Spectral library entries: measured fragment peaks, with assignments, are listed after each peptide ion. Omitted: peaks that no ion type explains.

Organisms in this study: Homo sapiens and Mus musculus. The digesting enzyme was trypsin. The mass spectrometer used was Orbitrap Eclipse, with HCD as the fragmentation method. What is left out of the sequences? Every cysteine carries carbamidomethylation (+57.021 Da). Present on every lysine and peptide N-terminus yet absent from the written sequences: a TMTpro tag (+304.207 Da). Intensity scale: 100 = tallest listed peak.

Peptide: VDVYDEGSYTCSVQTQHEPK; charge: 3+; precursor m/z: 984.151
136.076 28 Imm-Y
187.108 4 SV internal
239.114 4 HE-CO internal
245.077 7 DE internal
249.098 9 HE-H2O internal
262.085 3 TC internal
265.118 2 YT internal
266.124 2 QH internal
267.109 8 HE internal
279.097 7 YD internal
302.098 3 DEG internal
305.214 15 intact tag
367.172 3 TQH internal
376.288 8 a1
395.168 3 QHE internal
404.283 18 b1
451.320 18 y1
496.215 3 TQHE internal
519.310 44 b2
548.373 100 y2
590.383 5 a3
618.378 31 b3
659.405 13 y3-H2O
677.415 8 y3
753.447 4 a4
781.442 22 b4
814.474 8 y4
896.468 34 b5
925.507 3 y5-NH3
997.515 3 a6
1025.511 13 b6
1043.580 3 y6
1082.532 10 b7
1141.570 5 a8
1151.554 18 b8-H2O
1169.564 16 b8
1304.636 2 a9
1314.616 4 b9-H2O
1332.625 4 b9
1433.675 3 b10
Chance of being right: 99%